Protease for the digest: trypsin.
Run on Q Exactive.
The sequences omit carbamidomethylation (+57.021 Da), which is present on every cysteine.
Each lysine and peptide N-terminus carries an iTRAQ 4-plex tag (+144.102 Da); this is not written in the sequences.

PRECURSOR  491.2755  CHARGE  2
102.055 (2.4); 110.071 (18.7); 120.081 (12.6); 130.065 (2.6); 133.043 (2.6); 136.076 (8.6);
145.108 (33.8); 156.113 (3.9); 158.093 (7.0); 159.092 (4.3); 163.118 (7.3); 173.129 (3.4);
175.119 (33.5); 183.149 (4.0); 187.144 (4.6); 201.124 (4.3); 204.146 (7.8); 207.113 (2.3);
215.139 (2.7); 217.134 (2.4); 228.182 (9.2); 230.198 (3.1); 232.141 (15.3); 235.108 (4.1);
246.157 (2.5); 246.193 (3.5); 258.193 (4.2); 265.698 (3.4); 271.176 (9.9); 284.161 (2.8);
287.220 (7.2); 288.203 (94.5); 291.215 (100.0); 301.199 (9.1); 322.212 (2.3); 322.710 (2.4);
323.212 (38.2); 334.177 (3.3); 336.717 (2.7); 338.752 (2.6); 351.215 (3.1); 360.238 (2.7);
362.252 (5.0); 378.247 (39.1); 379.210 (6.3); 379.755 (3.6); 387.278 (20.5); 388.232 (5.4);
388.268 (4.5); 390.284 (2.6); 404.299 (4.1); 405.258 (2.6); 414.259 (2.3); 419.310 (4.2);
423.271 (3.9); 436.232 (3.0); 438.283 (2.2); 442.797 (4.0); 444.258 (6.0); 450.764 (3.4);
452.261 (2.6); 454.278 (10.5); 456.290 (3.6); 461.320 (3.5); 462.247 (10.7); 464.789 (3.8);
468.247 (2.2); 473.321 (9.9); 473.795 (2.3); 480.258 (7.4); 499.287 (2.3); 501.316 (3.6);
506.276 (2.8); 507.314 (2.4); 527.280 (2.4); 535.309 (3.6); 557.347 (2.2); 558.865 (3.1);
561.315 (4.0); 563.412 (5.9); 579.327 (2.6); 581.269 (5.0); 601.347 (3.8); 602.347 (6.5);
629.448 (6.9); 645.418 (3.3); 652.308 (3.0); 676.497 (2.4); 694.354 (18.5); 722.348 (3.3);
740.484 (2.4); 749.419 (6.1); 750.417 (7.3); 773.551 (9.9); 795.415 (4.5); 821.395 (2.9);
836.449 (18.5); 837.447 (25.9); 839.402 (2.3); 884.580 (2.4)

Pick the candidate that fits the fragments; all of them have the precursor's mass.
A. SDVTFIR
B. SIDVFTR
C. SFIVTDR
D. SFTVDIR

Candidate D: SFTVDIR. Matched fragment ions of the b and y series: 5 for A, 3 for B, 4 for C and 8 for D.

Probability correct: 0.98
Ion assignments: F immonium at 120.08, whole tag at 145.11, y1-17 at 158.09, y1 at 175.12, a1 at 204.15, b1 at 232.14, y2-17 at 271.18, y2 at 288.20, a2 at 351.22, b2 at 379.21, a3 at 452.26, b3-18 at 462.25, b3 at 480.26, b4-18 at 561.32, b4 at 579.33, b5 at 694.35, y6 at 750.42